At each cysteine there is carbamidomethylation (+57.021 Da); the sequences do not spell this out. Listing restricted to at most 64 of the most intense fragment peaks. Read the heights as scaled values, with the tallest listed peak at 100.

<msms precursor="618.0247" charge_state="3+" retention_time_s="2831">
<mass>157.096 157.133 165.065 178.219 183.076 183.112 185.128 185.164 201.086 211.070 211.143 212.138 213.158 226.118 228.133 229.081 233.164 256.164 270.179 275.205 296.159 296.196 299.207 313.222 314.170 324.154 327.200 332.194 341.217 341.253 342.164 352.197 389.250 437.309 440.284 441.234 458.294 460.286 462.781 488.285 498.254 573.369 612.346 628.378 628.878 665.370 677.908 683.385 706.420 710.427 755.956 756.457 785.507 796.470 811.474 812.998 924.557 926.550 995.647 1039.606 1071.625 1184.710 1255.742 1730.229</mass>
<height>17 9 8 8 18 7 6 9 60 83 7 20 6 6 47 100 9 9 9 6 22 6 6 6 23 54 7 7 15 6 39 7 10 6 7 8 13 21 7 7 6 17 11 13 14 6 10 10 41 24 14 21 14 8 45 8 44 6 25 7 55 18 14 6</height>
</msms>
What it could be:
- [Delta:H(2)C(2)]-DSLVGVALFLTHLANKK	strong, 90%
Mods: an acetaldehyde adduct on the N-terminus | Precursor error: -5.1 ppm | Intensity explained: 78% | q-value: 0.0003 | Precursor neutral mass: 1851.052 Da | Residues whose order the peaks leave open: D1-S2
Annotation:
275.205 y2
389.250 y3
460.286 y4
573.369 y5
710.427 y6
811.474 y7
924.557 y8
462.781 y8++
1071.625 y9
1184.710 y10
1255.742 y11
628.378 y11++
677.908 y12++
706.420 y13++
755.956 y14++
229.081 b2
342.164 b3
441.234 b4
498.254 b5
211.070 b2-H2O
324.154 b3-H2O
201.086 a2
314.170 a3
612.346 p-NH3+++
157.096 VG internal
157.133 AL-CO internal
185.128 AL internal
185.164 LV-CO internal
213.158 LV internal
228.133 GVA internal
256.164 VGV internal
270.179 LVG internal
327.200 VGVA internal
332.194 ALF internal
341.217 GVAL internal
352.197 LTH internal
628.878 y11++ M+1
756.457 y14++ M+1

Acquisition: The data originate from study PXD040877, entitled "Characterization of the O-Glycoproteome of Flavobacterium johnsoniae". The analysed material came from Flavobacterium johnsoniae UW101. The sample: strain: UW101; material: soluble fraction; extract: SDS-PAGE gel bands, trypsin digest. The proteins underwent trypsin digestion. The data come from Orbitrap Fusion Lumos.